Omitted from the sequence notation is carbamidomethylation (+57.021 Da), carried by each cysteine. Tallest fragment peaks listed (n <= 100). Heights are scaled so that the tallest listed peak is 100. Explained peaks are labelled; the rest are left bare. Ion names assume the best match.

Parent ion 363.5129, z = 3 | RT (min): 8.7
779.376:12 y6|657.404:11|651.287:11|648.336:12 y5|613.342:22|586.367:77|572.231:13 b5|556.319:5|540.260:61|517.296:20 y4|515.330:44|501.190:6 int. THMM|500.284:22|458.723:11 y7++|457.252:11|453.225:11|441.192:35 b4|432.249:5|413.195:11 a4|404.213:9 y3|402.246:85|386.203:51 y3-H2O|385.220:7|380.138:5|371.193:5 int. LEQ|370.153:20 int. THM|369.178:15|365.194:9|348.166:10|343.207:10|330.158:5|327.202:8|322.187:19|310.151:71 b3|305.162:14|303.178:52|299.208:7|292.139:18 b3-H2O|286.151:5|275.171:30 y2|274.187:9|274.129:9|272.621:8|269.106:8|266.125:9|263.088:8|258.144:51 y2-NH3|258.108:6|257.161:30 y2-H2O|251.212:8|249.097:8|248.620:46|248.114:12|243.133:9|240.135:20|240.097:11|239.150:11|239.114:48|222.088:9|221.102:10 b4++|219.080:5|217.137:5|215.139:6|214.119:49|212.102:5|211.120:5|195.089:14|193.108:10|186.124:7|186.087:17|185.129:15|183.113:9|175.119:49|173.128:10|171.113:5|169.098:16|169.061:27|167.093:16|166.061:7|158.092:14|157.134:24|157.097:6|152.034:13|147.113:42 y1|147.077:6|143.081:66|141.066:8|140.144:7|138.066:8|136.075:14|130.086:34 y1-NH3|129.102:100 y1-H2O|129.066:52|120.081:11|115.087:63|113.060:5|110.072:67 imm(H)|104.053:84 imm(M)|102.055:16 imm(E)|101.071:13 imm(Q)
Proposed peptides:
1) ATHMMLEQK, 99%
Mods: none
Molecular formula: C45H77N13O14S2
Theoretical neutral mass: 1087.5154 Da
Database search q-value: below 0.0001
Measured neutral mass: 1087.517 Da

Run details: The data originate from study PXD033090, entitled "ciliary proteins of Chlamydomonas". In terms of species, the sample is from Chlamydomonas reinhardtii. Sample conditions: strain: 21gr (CC-1690, mt+); genotype: wild type; material: cilia. Digestion was done with trypsin. The spectra come from Q Exactive HF, and fragmentation was by HCD.